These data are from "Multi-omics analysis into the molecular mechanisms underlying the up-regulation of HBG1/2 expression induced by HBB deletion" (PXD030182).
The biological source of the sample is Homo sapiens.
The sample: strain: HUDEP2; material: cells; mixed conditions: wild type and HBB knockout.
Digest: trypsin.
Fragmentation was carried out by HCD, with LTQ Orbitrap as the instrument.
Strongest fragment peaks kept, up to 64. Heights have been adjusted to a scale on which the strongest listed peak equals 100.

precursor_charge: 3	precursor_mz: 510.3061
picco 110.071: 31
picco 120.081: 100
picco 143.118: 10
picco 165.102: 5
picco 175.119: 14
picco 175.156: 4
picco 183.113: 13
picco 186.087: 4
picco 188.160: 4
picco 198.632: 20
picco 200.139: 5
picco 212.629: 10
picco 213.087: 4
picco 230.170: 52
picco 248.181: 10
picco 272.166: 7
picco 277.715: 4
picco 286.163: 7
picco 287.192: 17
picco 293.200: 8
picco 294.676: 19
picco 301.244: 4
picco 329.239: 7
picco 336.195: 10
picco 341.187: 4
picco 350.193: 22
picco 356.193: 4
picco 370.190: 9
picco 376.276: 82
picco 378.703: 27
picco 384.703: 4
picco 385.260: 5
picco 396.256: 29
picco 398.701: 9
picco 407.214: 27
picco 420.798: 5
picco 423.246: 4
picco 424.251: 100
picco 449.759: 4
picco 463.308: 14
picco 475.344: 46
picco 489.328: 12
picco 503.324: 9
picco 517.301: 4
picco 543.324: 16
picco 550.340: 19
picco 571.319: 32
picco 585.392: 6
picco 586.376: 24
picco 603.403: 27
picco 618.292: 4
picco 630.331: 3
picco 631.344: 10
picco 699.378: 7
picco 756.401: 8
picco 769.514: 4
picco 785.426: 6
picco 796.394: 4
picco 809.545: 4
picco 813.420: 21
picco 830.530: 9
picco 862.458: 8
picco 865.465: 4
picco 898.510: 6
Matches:
#1 [+229.1629]-GHFQGGIQVK[+229.1629], probability 0.99
Formula: C64[13C]8H115N17[15N]2O17
Mass error: +2.4 ppm
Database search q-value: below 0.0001
Taxon: Homo sapiens
Residues the ladder does not order: none
Peak assignments:
picco 110.071: 31 [immonium H]
picco 120.081: 100 [immonium F]
picco 143.118: 10 [?]
picco 165.102: 5 [?]
picco 175.119: 14 [?]
picco 175.156: 4 [?]
picco 183.113: 13 [?]
picco 186.087: 4 [QG internal]
picco 188.160: 4 [?]
picco 198.632: 20 [?]
picco 200.139: 5 [?]
picco 212.629: 10 [b2++]
picco 213.087: 4 [?]
picco 230.170: 52 [whole tag]
picco 248.181: 10 [?]
picco 272.166: 7 [?]
picco 277.715: 4 [?]
picco 286.163: 7 [b3++]
picco 287.192: 17 [b1+]
picco 293.200: 8 [?]
picco 294.676: 19 [?]
picco 301.244: 4 [?]
picco 329.239: 7 [?]
picco 336.195: 10 [?]
picco 341.187: 4 [b4-H2O++]
picco 350.193: 22 [b4++]
picco 356.193: 4 [QGGI internal]
picco 370.190: 9 [b5-NH3++]
picco 376.276: 82 [y1+]
picco 378.703: 27 [b5++]
picco 384.703: 4 [?]
picco 385.260: 5 [?]
picco 396.256: 29 [a2+]
picco 398.701: 9 [b6-NH3++]
picco 407.214: 27 [b6++]
picco 420.798: 5 [?]
picco 423.246: 4 [?]
picco 424.251: 100 [b2+]
picco 449.759: 4 [?]
picco 463.308: 14 [?]
picco 475.344: 46 [y2+]
picco 489.328: 12 [?]
picco 503.324: 9 [?]
picco 517.301: 4 [?]
picco 543.324: 16 [a3+]
picco 550.340: 19 [?]
picco 571.319: 32 [b3+]
picco 585.392: 6 [y3-H2O+]
picco 586.376: 24 [y3-NH3+]
picco 603.403: 27 [y3+]
picco 618.292: 4 [?]
picco 630.331: 3 [?]
picco 631.344: 10 [?]
picco 699.378: 7 [b4+]
picco 756.401: 8 [b5+]
picco 769.514: 4 [?]
picco 785.426: 6 [a6+]
picco 796.394: 4 [b6-NH3+]
picco 809.545: 4 [?]
picco 813.420: 21 [b6+]
picco 830.530: 9 [y6+]
picco 862.458: 8 [?]
picco 865.465: 4 [?]
picco 898.510: 6 [?]